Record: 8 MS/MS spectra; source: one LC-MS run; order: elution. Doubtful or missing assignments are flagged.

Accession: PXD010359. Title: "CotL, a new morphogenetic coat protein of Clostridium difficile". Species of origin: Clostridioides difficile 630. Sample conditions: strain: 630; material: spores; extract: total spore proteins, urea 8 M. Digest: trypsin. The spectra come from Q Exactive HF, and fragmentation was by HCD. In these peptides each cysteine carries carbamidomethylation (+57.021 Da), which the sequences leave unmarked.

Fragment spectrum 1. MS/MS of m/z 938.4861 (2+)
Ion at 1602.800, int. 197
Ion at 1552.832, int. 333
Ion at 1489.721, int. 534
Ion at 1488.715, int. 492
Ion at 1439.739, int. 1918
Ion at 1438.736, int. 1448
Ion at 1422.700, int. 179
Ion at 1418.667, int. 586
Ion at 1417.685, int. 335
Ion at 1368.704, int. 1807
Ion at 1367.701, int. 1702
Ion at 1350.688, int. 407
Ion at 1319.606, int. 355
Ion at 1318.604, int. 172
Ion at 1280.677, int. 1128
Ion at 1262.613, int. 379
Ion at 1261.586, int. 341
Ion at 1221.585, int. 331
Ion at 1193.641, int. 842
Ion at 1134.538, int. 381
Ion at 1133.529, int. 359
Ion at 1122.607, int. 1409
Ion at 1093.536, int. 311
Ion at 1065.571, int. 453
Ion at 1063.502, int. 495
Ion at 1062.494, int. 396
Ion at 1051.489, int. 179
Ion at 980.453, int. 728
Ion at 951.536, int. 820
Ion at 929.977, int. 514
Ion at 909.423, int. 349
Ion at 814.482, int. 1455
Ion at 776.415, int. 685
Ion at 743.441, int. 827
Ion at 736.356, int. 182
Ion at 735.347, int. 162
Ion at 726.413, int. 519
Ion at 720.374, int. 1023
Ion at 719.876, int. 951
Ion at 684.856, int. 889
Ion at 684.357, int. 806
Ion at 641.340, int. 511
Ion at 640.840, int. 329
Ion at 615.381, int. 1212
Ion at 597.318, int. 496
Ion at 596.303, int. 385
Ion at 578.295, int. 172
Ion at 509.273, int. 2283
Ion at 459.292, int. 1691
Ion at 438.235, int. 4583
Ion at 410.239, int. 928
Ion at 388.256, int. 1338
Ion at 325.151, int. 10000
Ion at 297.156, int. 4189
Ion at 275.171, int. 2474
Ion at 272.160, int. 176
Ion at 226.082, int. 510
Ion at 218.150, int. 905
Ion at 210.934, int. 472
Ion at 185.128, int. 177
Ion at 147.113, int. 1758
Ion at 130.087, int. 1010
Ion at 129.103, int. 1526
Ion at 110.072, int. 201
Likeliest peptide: AN[Ammonia-loss]GVIASSAGNHAQGVALGAK (likely)
Assigned peaks:
Ion at 1602.800, int. 197 = n/a
Ion at 1552.832, int. 333 = n/a
Ion at 1489.721, int. 534 = b17 iso1
Ion at 1488.715, int. 492 = b17
Ion at 1439.739, int. 1918 = y16 iso1
Ion at 1438.736, int. 1448 = y16
Ion at 1422.700, int. 179 = n/a
Ion at 1418.667, int. 586 = n/a
Ion at 1417.685, int. 335 = b16
Ion at 1368.704, int. 1807 = y15 iso1
Ion at 1367.701, int. 1702 = y15
Ion at 1350.688, int. 407 = y15-NH3
Ion at 1319.606, int. 355 = n/a
Ion at 1318.604, int. 172 = b15
Ion at 1280.677, int. 1128 = y14
Ion at 1262.613, int. 379 = n/a
Ion at 1261.586, int. 341 = b14
Ion at 1221.585, int. 331 = n/a
Ion at 1193.641, int. 842 = y13
Ion at 1134.538, int. 381 = b13 iso1
Ion at 1133.529, int. 359 = b13
Ion at 1122.607, int. 1409 = y12
Ion at 1093.536, int. 311 = n/a
Ion at 1065.571, int. 453 = y11
Ion at 1063.502, int. 495 = b12 iso1
Ion at 1062.494, int. 396 = b12
Ion at 1051.489, int. 179 = n/a
Ion at 980.453, int. 728 = n/a
Ion at 951.536, int. 820 = y10
Ion at 929.977, int. 514 = p-NH3²⁺
Ion at 909.423, int. 349 = n/a
Ion at 814.482, int. 1455 = y9
Ion at 776.415, int. 685 = y17²⁺
Ion at 743.441, int. 827 = y8
Ion at 736.356, int. 182 = b9-H2O
Ion at 735.347, int. 162 = n/a
Ion at 726.413, int. 519 = y8-NH3
Ion at 720.374, int. 1023 = y16²⁺ iso1
Ion at 719.876, int. 951 = y16²⁺
Ion at 684.856, int. 889 = y15²⁺ iso1
Ion at 684.357, int. 806 = y15²⁺
Ion at 641.340, int. 511 = y14²⁺ iso1
Ion at 640.840, int. 329 = y14²⁺
Ion at 615.381, int. 1212 = y7
Ion at 597.318, int. 496 = y13²⁺
Ion at 596.303, int. 385 = b7
Ion at 578.295, int. 172 = b7-H2O
Ion at 509.273, int. 2283 = b6
Ion at 459.292, int. 1691 = y5
Ion at 438.235, int. 4583 = b5
Ion at 410.239, int. 928 = a5
Ion at 388.256, int. 1338 = y4
Ion at 325.151, int. 10000 = b4
Ion at 297.156, int. 4189 = a4
Ion at 275.171, int. 2474 = y3
Ion at 272.160, int. 176 = IAS internal
Ion at 226.082, int. 510 = b3
Ion at 218.150, int. 905 = y2
Ion at 210.934, int. 472 = n/a
Ion at 185.128, int. 177 = IA internal
Ion at 147.113, int. 1758 = y1
Ion at 130.087, int. 1010 = y1-NH3
Ion at 129.103, int. 1526 = y1-H2O
Ion at 110.072, int. 201 = immonium H

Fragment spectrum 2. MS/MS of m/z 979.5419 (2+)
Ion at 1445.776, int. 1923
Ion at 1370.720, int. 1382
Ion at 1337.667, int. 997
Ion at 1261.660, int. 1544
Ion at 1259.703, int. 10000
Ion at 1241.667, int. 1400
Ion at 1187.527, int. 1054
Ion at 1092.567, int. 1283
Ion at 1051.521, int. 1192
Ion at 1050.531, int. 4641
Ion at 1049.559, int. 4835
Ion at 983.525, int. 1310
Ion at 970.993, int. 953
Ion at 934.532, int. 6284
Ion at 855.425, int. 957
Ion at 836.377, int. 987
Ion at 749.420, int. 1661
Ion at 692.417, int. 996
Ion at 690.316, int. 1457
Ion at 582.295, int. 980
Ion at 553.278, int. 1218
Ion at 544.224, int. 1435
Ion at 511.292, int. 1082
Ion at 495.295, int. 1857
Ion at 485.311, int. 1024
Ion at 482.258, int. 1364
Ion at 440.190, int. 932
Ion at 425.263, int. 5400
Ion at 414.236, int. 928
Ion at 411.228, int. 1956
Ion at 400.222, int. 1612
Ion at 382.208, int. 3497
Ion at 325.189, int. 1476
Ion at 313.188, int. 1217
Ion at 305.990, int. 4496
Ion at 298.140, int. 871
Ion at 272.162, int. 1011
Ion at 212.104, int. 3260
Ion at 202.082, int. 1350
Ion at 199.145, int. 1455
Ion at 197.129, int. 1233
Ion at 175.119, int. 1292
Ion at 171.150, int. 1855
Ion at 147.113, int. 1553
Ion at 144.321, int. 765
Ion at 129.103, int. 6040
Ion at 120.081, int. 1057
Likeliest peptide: VVNSLGQPIDGKGPIAYTK picked at isotope +1 (near certain)
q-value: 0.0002
Assigned peaks:
Ion at 1445.776, int. 1923 = n/a
Ion at 1370.720, int. 1382 = y13-NH3
Ion at 1337.667, int. 997 = n/a
Ion at 1261.660, int. 1544 = n/a
Ion at 1259.703, int. 10000 = y12
Ion at 1241.667, int. 1400 = n/a
Ion at 1187.527, int. 1054 = n/a
Ion at 1092.567, int. 1283 = n/a
Ion at 1051.521, int. 1192 = n/a
Ion at 1050.531, int. 4641 = n/a
Ion at 1049.559, int. 4835 = y10
Ion at 983.525, int. 1310 = n/a
Ion at 970.993, int. 953 = n/a
Ion at 934.532, int. 6284 = y9
Ion at 855.425, int. 957 = n/a
Ion at 836.377, int. 987 = n/a
Ion at 749.420, int. 1661 = y7
Ion at 692.417, int. 996 = n/a
Ion at 690.316, int. 1457 = n/a
Ion at 582.295, int. 980 = n/a
Ion at 553.278, int. 1218 = n/a
Ion at 544.224, int. 1435 = n/a
Ion at 511.292, int. 1082 = PIDGK internal
Ion at 495.295, int. 1857 = b5-H2O
Ion at 485.311, int. 1024 = n/a
Ion at 482.258, int. 1364 = y4
Ion at 440.190, int. 932 = n/a
Ion at 425.263, int. 5400 = n/a
Ion at 414.236, int. 928 = VNSL internal
Ion at 411.228, int. 1956 = y3
Ion at 400.222, int. 1612 = b4
Ion at 382.208, int. 3497 = b4-H2O
Ion at 325.189, int. 1476 = n/a
Ion at 313.188, int. 1217 = b3
Ion at 305.990, int. 4496 = n/a
Ion at 298.140, int. 871 = n/a
Ion at 272.162, int. 1011 = n/a
Ion at 212.104, int. 3260 = n/a
Ion at 202.082, int. 1350 = NS internal
Ion at 199.145, int. 1455 = b2
Ion at 197.129, int. 1233 = n/a
Ion at 175.119, int. 1292 = n/a
Ion at 171.150, int. 1855 = a2
Ion at 147.113, int. 1553 = y1
Ion at 144.321, int. 765 = n/a
Ion at 129.103, int. 6040 = y1-H2O
Ion at 120.081, int. 1057 = n/a

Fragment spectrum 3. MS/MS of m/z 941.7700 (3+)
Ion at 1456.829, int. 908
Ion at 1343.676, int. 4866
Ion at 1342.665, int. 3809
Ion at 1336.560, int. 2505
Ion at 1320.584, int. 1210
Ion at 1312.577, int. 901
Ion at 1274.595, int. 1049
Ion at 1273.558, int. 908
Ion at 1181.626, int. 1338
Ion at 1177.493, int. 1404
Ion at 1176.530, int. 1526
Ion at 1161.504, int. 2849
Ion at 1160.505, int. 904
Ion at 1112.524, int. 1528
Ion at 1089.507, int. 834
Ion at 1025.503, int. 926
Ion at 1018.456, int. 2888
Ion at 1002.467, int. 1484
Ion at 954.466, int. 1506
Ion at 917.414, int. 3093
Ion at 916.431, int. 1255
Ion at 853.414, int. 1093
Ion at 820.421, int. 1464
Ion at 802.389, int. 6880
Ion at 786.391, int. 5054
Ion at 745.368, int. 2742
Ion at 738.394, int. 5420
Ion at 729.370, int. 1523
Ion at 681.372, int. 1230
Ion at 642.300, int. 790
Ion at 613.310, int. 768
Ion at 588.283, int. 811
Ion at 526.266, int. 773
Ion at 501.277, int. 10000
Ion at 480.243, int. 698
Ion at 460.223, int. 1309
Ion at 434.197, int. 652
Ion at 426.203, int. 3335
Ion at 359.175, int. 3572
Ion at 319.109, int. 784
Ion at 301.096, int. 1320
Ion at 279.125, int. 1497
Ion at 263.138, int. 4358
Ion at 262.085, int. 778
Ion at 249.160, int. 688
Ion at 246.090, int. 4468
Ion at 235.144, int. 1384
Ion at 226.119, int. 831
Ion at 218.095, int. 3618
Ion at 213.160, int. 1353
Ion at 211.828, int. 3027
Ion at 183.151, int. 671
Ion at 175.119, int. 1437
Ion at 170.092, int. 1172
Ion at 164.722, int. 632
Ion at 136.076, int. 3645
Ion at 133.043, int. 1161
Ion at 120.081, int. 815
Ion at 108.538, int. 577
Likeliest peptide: NMITGAAQMDGAILVCSATDGPM[Oxidation]PQTR picked at isotope +1 (near certain)
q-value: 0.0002
Assigned peaks:
Ion at 1456.829, int. 908 = n/a
Ion at 1343.676, int. 4866 = n/a
Ion at 1342.665, int. 3809 = n/a
Ion at 1336.560, int. 2505 = y12
Ion at 1320.584, int. 1210 = n/a
Ion at 1312.577, int. 901 = n/a
Ion at 1274.595, int. 1049 = b13
Ion at 1273.558, int. 908 = n/a
Ion at 1181.626, int. 1338 = n/a
Ion at 1177.493, int. 1404 = n/a
Ion at 1176.530, int. 1526 = y11
Ion at 1161.504, int. 2849 = b12
Ion at 1160.505, int. 904 = n/a
Ion at 1112.524, int. 1528 = n/a
Ion at 1089.507, int. 834 = y10
Ion at 1025.503, int. 926 = y10-CH4SO
Ion at 1018.456, int. 2888 = y9
Ion at 1002.467, int. 1484 = n/a
Ion at 954.466, int. 1506 = y9-CH4SO
Ion at 917.414, int. 3093 = y8
Ion at 916.431, int. 1255 = n/a
Ion at 853.414, int. 1093 = y8-CH4SO
Ion at 820.421, int. 1464 = n/a
Ion at 802.389, int. 6880 = y7
Ion at 786.391, int. 5054 = n/a
Ion at 745.368, int. 2742 = y6
Ion at 738.394, int. 5420 = y7-CH4SO
Ion at 729.370, int. 1523 = n/a
Ion at 681.372, int. 1230 = y6-CH4SO
Ion at 642.300, int. 790 = b7-NH3
Ion at 613.310, int. 768 = n/a
Ion at 588.283, int. 811 = b6
Ion at 526.266, int. 773 = n/a
Ion at 501.277, int. 10000 = y4
Ion at 480.243, int. 698 = n/a
Ion at 460.223, int. 1309 = b4
Ion at 434.197, int. 652 = n/a
Ion at 426.203, int. 3335 = n/a
Ion at 359.175, int. 3572 = b3
Ion at 319.109, int. 784 = CSA internal
Ion at 301.096, int. 1320 = CSA-H2O internal
Ion at 279.125, int. 1497 = n/a
Ion at 263.138, int. 4358 = n/a
Ion at 262.085, int. 778 = n/a
Ion at 249.160, int. 688 = n/a
Ion at 246.090, int. 4468 = b2
Ion at 235.144, int. 1384 = n/a
Ion at 226.119, int. 831 = PQ internal
Ion at 218.095, int. 3618 = a2
Ion at 213.160, int. 1353 = LV internal
Ion at 211.828, int. 3027 = n/a
Ion at 183.151, int. 671 = n/a
Ion at 175.119, int. 1437 = y1
Ion at 170.092, int. 1172 = n/a
Ion at 164.722, int. 632 = n/a
Ion at 136.076, int. 3645 = n/a
Ion at 133.043, int. 1161 = immonium C(cam)
Ion at 120.081, int. 815 = n/a
Ion at 108.538, int. 577 = n/a

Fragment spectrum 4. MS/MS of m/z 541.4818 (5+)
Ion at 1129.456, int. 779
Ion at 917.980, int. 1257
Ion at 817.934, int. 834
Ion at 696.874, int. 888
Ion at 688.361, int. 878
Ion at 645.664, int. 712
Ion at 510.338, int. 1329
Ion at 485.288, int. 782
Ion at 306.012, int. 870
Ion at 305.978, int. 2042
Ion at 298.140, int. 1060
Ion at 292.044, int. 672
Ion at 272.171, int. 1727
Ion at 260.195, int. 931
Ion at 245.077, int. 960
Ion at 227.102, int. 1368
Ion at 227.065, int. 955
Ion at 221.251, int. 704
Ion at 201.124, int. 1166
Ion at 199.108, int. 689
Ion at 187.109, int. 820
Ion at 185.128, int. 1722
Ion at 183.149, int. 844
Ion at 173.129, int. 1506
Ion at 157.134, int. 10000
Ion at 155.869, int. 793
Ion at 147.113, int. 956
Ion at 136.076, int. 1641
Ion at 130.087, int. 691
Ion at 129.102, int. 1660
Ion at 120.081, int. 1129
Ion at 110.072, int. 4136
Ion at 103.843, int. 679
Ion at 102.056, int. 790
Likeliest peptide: AIEDVNPETVELHRPYVDDIHLK picked at isotope +1 (very likely)
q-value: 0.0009
Assigned peaks:
Ion at 1129.456, int. 779 = n/a
Ion at 917.980, int. 1257 = y15²⁺
Ion at 817.934, int. 834 = y13²⁺
Ion at 696.874, int. 888 = y11²⁺
Ion at 688.361, int. 878 = y11-NH3²⁺
Ion at 645.664, int. 712 = n/a
Ion at 510.338, int. 1329 = y4
Ion at 485.288, int. 782 = n/a
Ion at 306.012, int. 870 = n/a
Ion at 305.978, int. 2042 = n/a
Ion at 298.140, int. 1060 = n/a
Ion at 292.044, int. 672 = n/a
Ion at 272.171, int. 1727 = n/a
Ion at 260.195, int. 931 = y2
Ion at 245.077, int. 960 = ED internal
Ion at 227.102, int. 1368 = PE internal
Ion at 227.065, int. 955 = ED-H2O internal
Ion at 221.251, int. 704 = n/a
Ion at 201.124, int. 1166 = TV internal
Ion at 199.108, int. 689 = PE-CO internal
Ion at 187.109, int. 820 = n/a
Ion at 185.128, int. 1722 = b2
Ion at 183.149, int. 844 = n/a
Ion at 173.129, int. 1506 = TV-CO internal
Ion at 157.134, int. 10000 = a2
Ion at 155.869, int. 793 = n/a
Ion at 147.113, int. 956 = y1
Ion at 136.076, int. 1641 = immonium Y
Ion at 130.087, int. 691 = y1-NH3
Ion at 129.102, int. 1660 = y1-H2O
Ion at 120.081, int. 1129 = n/a
Ion at 110.072, int. 4136 = immonium H
Ion at 103.843, int. 679 = n/a
Ion at 102.056, int. 790 = immonium E

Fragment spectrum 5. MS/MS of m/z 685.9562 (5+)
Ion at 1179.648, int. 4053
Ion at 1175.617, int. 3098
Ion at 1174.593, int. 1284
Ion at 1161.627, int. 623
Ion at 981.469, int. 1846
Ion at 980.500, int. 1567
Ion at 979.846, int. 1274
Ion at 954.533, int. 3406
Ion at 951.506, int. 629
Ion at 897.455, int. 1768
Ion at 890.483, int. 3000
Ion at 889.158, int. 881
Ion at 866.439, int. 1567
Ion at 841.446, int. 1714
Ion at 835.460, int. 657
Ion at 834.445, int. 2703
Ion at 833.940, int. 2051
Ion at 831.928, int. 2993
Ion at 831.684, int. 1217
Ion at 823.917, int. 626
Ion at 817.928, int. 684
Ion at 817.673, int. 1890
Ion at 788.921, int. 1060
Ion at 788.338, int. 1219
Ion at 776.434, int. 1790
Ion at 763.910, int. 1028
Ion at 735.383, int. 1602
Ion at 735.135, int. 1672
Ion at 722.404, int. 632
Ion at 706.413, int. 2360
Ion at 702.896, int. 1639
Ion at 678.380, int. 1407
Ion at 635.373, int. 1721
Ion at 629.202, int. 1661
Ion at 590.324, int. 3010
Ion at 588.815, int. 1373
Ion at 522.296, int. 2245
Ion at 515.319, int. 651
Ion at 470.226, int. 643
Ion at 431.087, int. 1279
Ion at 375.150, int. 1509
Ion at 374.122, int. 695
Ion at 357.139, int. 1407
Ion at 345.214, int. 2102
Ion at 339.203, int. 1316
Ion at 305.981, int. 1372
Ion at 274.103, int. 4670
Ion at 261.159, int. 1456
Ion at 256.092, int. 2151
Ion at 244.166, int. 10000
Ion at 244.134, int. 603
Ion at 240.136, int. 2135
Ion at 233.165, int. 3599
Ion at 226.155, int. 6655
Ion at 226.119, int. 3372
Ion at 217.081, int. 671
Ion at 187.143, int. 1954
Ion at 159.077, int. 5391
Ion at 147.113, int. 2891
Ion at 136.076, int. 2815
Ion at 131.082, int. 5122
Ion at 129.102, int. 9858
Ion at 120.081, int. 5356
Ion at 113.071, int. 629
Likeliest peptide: TGDTISADKDAEALEKIDFPKPQIYYAVTPK picked at isotope +1 (near certain)
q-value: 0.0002
Assigned peaks:
Ion at 1179.648, int. 4053 = y10
Ion at 1175.617, int. 3098 = y20²⁺
Ion at 1174.593, int. 1284 = n/a
Ion at 1161.627, int. 623 = y10-H2O
Ion at 981.469, int. 1846 = n/a
Ion at 980.500, int. 1567 = n/a
Ion at 979.846, int. 1274 = y26³⁺
Ion at 954.533, int. 3406 = y8
Ion at 951.506, int. 629 = n/a
Ion at 897.455, int. 1768 = n/a
Ion at 890.483, int. 3000 = y15²⁺
Ion at 889.158, int. 881 = n/a
Ion at 866.439, int. 1567 = n/a
Ion at 841.446, int. 1714 = y7
Ion at 835.460, int. 657 = n/a
Ion at 834.445, int. 2703 = y14²⁺ iso1
Ion at 833.940, int. 2051 = y14²⁺
Ion at 831.928, int. 2993 = n/a
Ion at 831.684, int. 1217 = n/a
Ion at 823.917, int. 626 = n/a
Ion at 817.928, int. 684 = n/a
Ion at 817.673, int. 1890 = n/a
Ion at 788.921, int. 1060 = n/a
Ion at 788.338, int. 1219 = n/a
Ion at 776.434, int. 1790 = y13²⁺
Ion at 763.910, int. 1028 = n/a
Ion at 735.383, int. 1602 = n/a
Ion at 735.135, int. 1672 = n/a
Ion at 722.404, int. 632 = n/a
Ion at 706.413, int. 2360 = n/a
Ion at 702.896, int. 1639 = y12²⁺
Ion at 678.380, int. 1407 = y6
Ion at 635.373, int. 1721 = n/a
Ion at 629.202, int. 1661 = n/a
Ion at 590.324, int. 3010 = y10²⁺
Ion at 588.815, int. 1373 = n/a
Ion at 522.296, int. 2245 = n/a
Ion at 515.319, int. 651 = y5
Ion at 470.226, int. 643 = b5-H2O
Ion at 431.087, int. 1279 = n/a
Ion at 375.150, int. 1509 = b4
Ion at 374.122, int. 695 = n/a
Ion at 357.139, int. 1407 = b4-H2O
Ion at 345.214, int. 2102 = y3
Ion at 339.203, int. 1316 = PQI internal
Ion at 305.981, int. 1372 = n/a
Ion at 274.103, int. 4670 = b3
Ion at 261.159, int. 1456 = n/a
Ion at 256.092, int. 2151 = b3-H2O
Ion at 244.166, int. 10000 = y2
Ion at 244.134, int. 603 = n/a
Ion at 240.136, int. 2135 = n/a
Ion at 233.165, int. 3599 = n/a
Ion at 226.155, int. 6655 = y2-H2O
Ion at 226.119, int. 3372 = PQ internal
Ion at 217.081, int. 671 = DT internal
Ion at 187.143, int. 1954 = n/a
Ion at 159.077, int. 5391 = b2
Ion at 147.113, int. 2891 = y1
Ion at 136.076, int. 2815 = immonium Y
Ion at 131.082, int. 5122 = a2
Ion at 129.102, int. 9858 = y1-H2O
Ion at 120.081, int. 5356 = immonium F
Ion at 113.071, int. 629 = n/a

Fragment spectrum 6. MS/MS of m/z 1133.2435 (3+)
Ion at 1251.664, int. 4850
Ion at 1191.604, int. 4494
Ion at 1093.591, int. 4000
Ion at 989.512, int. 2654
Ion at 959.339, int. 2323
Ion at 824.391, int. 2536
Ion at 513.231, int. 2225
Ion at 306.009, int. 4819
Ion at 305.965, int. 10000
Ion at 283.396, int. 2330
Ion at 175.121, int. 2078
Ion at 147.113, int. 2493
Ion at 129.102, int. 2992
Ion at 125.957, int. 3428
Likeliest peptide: KFEVTEVGVMAPGQTELSELSAGDVGYIAASIK picked at isotope +1 (toss-up); alternatively KFEVTEVGVMAPGQ[Deamidated]TELSELSAGDVGYIAASIK (long shot)
Assigned peaks, taking the likeliest candidate:
Ion at 1251.664, int. 4850 = y13
Ion at 1191.604, int. 4494 = b11
Ion at 1093.591, int. 4000 = y11
Ion at 989.512, int. 2654 = n/a
Ion at 959.339, int. 2323 = n/a
Ion at 824.391, int. 2536 = n/a
Ion at 513.231, int. 2225 = PGQTE internal
Ion at 306.009, int. 4819 = n/a
Ion at 305.965, int. 10000 = n/a
Ion at 283.396, int. 2330 = n/a
Ion at 175.121, int. 2078 = n/a
Ion at 147.113, int. 2493 = y1
Ion at 129.102, int. 2992 = y1-H2O
Ion at 125.957, int. 3428 = n/a

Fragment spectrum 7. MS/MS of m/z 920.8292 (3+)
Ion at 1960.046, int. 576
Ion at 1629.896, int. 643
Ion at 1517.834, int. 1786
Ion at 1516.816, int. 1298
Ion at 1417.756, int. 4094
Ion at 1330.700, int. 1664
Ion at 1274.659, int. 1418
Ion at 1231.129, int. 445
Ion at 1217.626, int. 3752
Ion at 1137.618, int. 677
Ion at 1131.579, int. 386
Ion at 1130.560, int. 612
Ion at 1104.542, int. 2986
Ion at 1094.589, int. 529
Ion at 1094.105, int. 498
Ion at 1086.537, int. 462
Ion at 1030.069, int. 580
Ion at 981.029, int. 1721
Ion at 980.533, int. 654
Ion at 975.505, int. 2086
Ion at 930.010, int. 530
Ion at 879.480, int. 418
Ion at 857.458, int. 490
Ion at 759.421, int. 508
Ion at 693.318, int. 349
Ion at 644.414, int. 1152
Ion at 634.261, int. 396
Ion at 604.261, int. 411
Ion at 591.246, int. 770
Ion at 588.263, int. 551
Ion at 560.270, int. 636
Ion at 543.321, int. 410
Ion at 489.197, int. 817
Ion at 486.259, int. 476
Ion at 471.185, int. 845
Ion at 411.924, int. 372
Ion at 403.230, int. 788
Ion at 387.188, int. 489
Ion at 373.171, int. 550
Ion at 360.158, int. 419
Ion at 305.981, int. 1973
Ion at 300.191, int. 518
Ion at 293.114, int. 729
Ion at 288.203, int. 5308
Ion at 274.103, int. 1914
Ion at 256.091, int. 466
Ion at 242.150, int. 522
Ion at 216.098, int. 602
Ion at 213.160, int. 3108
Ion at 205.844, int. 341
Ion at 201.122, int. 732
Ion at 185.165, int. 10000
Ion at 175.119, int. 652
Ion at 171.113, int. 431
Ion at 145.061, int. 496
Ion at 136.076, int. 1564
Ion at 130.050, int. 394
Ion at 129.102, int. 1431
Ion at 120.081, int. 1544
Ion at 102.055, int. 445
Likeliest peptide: VISGESGAVTTGALVSILESEDLKDLR picked at isotope +1 (near certain)
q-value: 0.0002
Assigned peaks:
Ion at 1960.046, int. 576 = y18
Ion at 1629.896, int. 643 = y14
Ion at 1517.834, int. 1786 = n/a
Ion at 1516.816, int. 1298 = y13
Ion at 1417.756, int. 4094 = y12
Ion at 1330.700, int. 1664 = y11
Ion at 1274.659, int. 1418 = n/a
Ion at 1231.129, int. 445 = n/a
Ion at 1217.626, int. 3752 = y10
Ion at 1137.618, int. 677 = y22²⁺
Ion at 1131.579, int. 386 = n/a
Ion at 1130.560, int. 612 = b13
Ion at 1104.542, int. 2986 = y9
Ion at 1094.589, int. 529 = n/a
Ion at 1094.105, int. 498 = y21²⁺
Ion at 1086.537, int. 462 = y9-H2O
Ion at 1030.069, int. 580 = y19²⁺
Ion at 981.029, int. 1721 = y18²⁺ iso1
Ion at 980.533, int. 654 = y18²⁺
Ion at 975.505, int. 2086 = y8
Ion at 930.010, int. 530 = y17²⁺
Ion at 879.480, int. 418 = y16²⁺
Ion at 857.458, int. 490 = n/a
Ion at 759.421, int. 508 = y6
Ion at 693.318, int. 349 = n/a
Ion at 644.414, int. 1152 = y5
Ion at 634.261, int. 396 = n/a
Ion at 604.261, int. 411 = n/a
Ion at 591.246, int. 770 = n/a
Ion at 588.263, int. 551 = n/a
Ion at 560.270, int. 636 = n/a
Ion at 543.321, int. 410 = n/a
Ion at 489.197, int. 817 = n/a
Ion at 486.259, int. 476 = b5
Ion at 471.185, int. 845 = n/a
Ion at 411.924, int. 372 = n/a
Ion at 403.230, int. 788 = y3
Ion at 387.188, int. 489 = ISGE internal
Ion at 373.171, int. 550 = n/a
Ion at 360.158, int. 419 = n/a
Ion at 305.981, int. 1973 = n/a
Ion at 300.191, int. 518 = b3
Ion at 293.114, int. 729 = n/a
Ion at 288.203, int. 5308 = y2
Ion at 274.103, int. 1914 = SGE internal
Ion at 256.091, int. 466 = SGE-H2O internal
Ion at 242.150, int. 522 = GAL internal
Ion at 216.098, int. 602 = SGA internal
Ion at 213.160, int. 3108 = b2
Ion at 205.844, int. 341 = n/a
Ion at 201.122, int. 732 = IS internal
Ion at 185.165, int. 10000 = a2
Ion at 175.119, int. 652 = y1
Ion at 171.113, int. 431 = AV internal
Ion at 145.061, int. 496 = SG internal
Ion at 136.076, int. 1564 = n/a
Ion at 130.050, int. 394 = n/a
Ion at 129.102, int. 1431 = n/a
Ion at 120.081, int. 1544 = n/a
Ion at 102.055, int. 445 = immonium E

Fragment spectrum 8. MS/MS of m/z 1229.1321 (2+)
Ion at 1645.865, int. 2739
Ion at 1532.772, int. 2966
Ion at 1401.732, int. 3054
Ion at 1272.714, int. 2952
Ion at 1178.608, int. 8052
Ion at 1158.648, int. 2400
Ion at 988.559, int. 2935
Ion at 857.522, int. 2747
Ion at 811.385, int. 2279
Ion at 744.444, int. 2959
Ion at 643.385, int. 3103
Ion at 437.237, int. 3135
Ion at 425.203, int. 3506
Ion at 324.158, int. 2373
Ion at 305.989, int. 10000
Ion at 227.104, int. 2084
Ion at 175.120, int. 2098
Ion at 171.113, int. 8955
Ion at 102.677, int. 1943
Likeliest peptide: TPPELASDIMENGIMLTGGGALLR picked at isotope +1 (very likely)
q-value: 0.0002
Assigned peaks:
Ion at 1645.865, int. 2739 = y16
Ion at 1532.772, int. 2966 = y15
Ion at 1401.732, int. 3054 = y14
Ion at 1272.714, int. 2952 = y13
Ion at 1178.608, int. 8052 = n/a
Ion at 1158.648, int. 2400 = y12
Ion at 988.559, int. 2935 = y10
Ion at 857.522, int. 2747 = y9
Ion at 811.385, int. 2279 = b8
Ion at 744.444, int. 2959 = y8
Ion at 643.385, int. 3103 = y7
Ion at 437.237, int. 3135 = PPEL internal
Ion at 425.203, int. 3506 = b4
Ion at 324.158, int. 2373 = n/a
Ion at 305.989, int. 10000 = n/a
Ion at 227.104, int. 2084 = PE internal
Ion at 175.120, int. 2098 = y1
Ion at 171.113, int. 8955 = a2
Ion at 102.677, int. 1943 = n/a